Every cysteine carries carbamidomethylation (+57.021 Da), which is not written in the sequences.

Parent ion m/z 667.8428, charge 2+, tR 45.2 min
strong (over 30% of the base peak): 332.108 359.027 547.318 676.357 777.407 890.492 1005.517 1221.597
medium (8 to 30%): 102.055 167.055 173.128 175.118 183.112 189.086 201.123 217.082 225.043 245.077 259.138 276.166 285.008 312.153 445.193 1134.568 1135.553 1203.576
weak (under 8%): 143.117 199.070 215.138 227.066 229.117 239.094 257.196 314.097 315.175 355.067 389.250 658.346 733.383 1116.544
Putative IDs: {"ISEDLTEGTLTR": "99%"}
Elemental formula: C55H95N15O23
Calculated monoisotopic mass: 1333.6725 Da
Explained intensity: 85%
Cleavages seen: 10 of 11
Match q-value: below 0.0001
Fragment matches:
777.41: y7+
1221.60: y11+
547.32: y5+
1005.52: y9+
890.49: y8+
676.36: y6+
332.11: SED internal
201.12: b2+
1134.57: y10+
175.12: y1+
173.13: a2+
217.08: SE internal
102.06: Imm-E
183.11: b2-H2O+
445.19: b4+
312.15: b3-H2O+
189.09: SE-CO internal
1203.58: y11-H2O+
276.17: y2+
245.08: ED internal
259.14: y2-NH3+
1116.54: y10-H2O+
199.07: SE-H2O internal
215.14: LT internal
658.35: y6-H2O+
229.12: DL internal
389.25: y3+
314.10: SED-H2O internal
227.07: ED-H2O internal

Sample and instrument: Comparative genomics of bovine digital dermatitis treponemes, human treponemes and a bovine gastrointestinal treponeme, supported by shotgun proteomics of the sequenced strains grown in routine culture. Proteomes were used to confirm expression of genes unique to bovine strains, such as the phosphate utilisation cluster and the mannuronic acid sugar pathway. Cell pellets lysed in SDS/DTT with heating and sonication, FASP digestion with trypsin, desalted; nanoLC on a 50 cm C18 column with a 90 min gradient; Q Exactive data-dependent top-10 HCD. Sample details: material: cell pellet. Proteolysis: trypsin. The peptides were measured on Q Exactive.